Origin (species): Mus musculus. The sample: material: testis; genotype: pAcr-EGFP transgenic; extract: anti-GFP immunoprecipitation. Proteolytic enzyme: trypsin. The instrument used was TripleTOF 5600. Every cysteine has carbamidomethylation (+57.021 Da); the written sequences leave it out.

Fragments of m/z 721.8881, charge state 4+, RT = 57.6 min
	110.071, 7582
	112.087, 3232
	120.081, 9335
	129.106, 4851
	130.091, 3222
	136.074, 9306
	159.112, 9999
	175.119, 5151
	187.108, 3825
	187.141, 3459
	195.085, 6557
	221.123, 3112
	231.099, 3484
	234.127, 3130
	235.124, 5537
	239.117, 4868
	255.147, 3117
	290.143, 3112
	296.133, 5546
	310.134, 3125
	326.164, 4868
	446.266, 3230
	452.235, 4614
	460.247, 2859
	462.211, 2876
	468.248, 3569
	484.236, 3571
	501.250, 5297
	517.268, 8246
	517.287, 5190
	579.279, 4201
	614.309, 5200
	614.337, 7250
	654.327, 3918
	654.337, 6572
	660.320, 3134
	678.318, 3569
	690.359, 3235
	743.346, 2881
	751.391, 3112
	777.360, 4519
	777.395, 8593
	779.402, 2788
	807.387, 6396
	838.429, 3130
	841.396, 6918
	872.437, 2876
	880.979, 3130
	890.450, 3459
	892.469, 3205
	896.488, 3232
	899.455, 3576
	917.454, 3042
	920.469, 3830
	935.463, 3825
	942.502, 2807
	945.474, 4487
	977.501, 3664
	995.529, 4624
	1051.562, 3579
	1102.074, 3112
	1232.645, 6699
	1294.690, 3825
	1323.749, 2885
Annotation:
110.071 imm(H)
112.087 imm(R-NH3)
159.112 a2
175.119 y1
187.108 b2
255.147 y2-NH3
296.133 int GHT
460.247 y4
517.268 y5
654.327 y6
751.391 y7
838.429 y8
880.979 y17++
896.488 b9
917.454 y9-H2O
935.463 y9
1051.562 y20++
1102.074 y21++
1232.645 y12
Best match: SVTSLGHTLVESALTRPSLPSPHGTSPR [fairly high, 90%]
Mods: none | Molecular formula: C124H206N38O41 | Calculated monoisotopic mass: 2883.5203 Da | Precursor error: +1.0 ppm | Share of listed intensity explained: 30% | Cleavages seen: 13 of 27 | Source protein: Coiled-coil domain-containing protein 13 (Ccdc13, D3YV10) | Residues: 501-528 | Protein's organism: Mus musculus | Neutral mass: 2883.523 Da | Stretches of unproven order: S1-V2, T3-H7, V10-E11, S12-R16, P17-L19, T25-P27